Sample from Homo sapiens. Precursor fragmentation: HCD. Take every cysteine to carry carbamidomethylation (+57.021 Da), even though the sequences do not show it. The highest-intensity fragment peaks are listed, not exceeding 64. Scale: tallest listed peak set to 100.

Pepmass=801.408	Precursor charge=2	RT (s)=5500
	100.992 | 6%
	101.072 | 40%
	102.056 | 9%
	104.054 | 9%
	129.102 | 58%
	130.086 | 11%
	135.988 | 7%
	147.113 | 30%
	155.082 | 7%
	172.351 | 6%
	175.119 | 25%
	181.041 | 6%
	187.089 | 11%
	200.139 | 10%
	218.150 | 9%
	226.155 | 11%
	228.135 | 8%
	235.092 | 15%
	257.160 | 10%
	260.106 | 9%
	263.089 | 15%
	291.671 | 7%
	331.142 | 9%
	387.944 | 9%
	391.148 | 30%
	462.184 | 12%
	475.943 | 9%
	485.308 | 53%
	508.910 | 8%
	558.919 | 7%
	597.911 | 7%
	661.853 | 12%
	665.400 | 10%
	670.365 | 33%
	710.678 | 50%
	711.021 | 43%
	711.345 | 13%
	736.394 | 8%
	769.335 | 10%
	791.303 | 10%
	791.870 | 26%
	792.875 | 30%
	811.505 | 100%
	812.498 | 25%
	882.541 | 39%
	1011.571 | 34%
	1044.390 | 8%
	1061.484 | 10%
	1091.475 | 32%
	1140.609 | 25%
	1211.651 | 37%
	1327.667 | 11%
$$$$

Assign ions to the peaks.
  101.072 imm. Q
  102.056 imm. E
  104.054 imm. M
  129.102 y1-H2O+
  130.086 y1-NH3+
  147.113 y1+
  226.155 internal-PK
  235.092 a2+
  257.160 y2-H2O+
  260.106 internal-MQ
  263.089 b2+
  331.142 internal-MQA
  391.148 b3+
  462.184 b4+
  485.308 y4+
  661.853 y12-NH3++
  665.400 internal-PKTPLQ
  670.365 y12++
  791.303 b7+
  811.505 y7+
  882.541 y8+
  1011.571 y9+
  1211.651 y11+

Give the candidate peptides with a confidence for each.
MMQAEEAPKTPLQK [near certain, 99%]

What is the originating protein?
Calcium-transporting ATPase type 2C member 1 (ATP2C1, P98194), residues 247 to 260.

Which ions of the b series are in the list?
b2, b3, b4 and b7.

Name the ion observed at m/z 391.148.
Ion b3+ is the peak at m/z 391.148: the first 3 residues (MMQ), charge 1+.

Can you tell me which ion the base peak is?
The m/z 811.505 peak is y7+, meaning the last 7 residues (PKTPLQK), charge 1+.